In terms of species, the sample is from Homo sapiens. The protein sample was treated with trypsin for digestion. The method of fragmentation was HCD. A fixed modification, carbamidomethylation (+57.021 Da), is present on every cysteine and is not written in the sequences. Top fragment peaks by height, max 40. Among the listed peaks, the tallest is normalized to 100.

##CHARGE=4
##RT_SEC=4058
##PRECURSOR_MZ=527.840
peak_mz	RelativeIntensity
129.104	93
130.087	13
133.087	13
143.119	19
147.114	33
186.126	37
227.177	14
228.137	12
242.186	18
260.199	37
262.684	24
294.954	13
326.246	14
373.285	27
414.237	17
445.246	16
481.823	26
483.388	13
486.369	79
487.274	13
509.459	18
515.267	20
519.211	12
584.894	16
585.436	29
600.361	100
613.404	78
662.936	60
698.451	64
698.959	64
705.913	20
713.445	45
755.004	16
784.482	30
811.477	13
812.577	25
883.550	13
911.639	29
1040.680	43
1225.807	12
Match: LKVAGMLAVGKEVNLVLLLK
How sure: very high
Chemical formula: C98H178N24O24S; Bonds covered: 15 of 19; From protein: Protein-glutamine gamma-glutamyltransferase E (TGM3, Q08188); Protein's organism: Homo sapiens; Neutral mass: 2107.331 Da; Stretches of unproven order: L1-K2, V3-M6
Marked peaks:
y1-H2O	129.10
y1-NH3	130.09
y1	147.11
internal GK	186.13
internal LL	227.18
internal NL	228.14
b2	242.19
y2	260.20
internal LVL	326.25
y3	373.29
internal VGKE	414.24
y4	486.37
y10^2	584.89
y5	585.44
b6	600.36
y11^2	613.40
y12^2	662.94
y13^2	698.45
y13^2 iso1	698.96
b14^2	705.91
b7	713.45
y14^2	755.00
b8	784.48
y7	812.58
b9	883.55
y8	911.64
y9	1040.68
y11	1225.81